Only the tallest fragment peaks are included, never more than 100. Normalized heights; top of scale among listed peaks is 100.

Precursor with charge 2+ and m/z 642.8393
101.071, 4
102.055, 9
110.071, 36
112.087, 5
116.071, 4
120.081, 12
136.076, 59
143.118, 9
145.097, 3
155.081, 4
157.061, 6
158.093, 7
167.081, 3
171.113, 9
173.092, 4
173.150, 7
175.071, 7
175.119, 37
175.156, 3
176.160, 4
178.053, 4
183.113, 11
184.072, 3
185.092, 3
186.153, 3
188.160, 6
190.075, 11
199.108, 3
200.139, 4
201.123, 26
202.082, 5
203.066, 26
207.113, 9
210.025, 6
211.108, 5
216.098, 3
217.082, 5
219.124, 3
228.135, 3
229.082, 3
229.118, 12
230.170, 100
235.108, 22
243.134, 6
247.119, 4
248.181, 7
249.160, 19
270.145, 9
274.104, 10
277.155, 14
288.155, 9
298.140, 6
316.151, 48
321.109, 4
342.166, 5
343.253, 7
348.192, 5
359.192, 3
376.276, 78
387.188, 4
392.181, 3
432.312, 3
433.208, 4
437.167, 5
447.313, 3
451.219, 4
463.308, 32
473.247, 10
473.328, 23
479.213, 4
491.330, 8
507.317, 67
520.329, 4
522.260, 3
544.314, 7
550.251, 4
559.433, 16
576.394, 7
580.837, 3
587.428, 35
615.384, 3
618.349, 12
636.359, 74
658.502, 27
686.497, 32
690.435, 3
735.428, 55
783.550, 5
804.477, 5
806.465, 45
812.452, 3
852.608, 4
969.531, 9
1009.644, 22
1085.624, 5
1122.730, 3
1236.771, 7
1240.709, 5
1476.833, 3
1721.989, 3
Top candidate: SDLYAVEMK(+229.16), 99%
PTMs: a TMT 6/10/11-plex tag on K9
Formula: C54[13C]4H94N11[15N]O18S
Monoisotopic mass: 1283.6634 Da
Error: +0.5 ppm
Intensity explained: 48%
Bond coverage: 7 of 8
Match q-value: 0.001
From protein: Omega-amidase NIT2 (NIT2, Q9NQR4)
Neutral mass: 1283.664 Da
Labelled peaks: 102.055 (imm. E); 136.076 (imm. Y); 175.071 (a2); 203.066 (b2); 230.170 (cleaved tag); 288.155 (a3); 298.140 (b3-H2O); 316.151 (b3); 348.192 (internal-LYA); 376.276 (y1); 392.181 (internal-DLY); 451.219 (a4); 479.213 (b4); 507.317 (y2); 522.260 (a5); 550.251 (b5); 618.349 (y3-H2O); 636.359 (y3); 735.428 (y4); 806.465 (y5); 969.531 (y6)

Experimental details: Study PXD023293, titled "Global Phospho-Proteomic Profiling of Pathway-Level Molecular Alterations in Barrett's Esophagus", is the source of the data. The sample derives from Homo sapiens. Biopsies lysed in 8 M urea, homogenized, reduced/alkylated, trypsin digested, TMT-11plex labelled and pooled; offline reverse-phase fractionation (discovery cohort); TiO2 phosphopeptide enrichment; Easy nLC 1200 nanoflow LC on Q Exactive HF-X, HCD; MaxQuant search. Sample details: material: esophageal biopsy; multiplexed: Barrett's esophagus, paired adjacent normal and non-Barrett's control biopsies. The protease here was trypsin. The spectra were recorded on Q Exactive HF-X. Processing: isotope clusters collapsed and converted to charge 1; other peaks left as measured.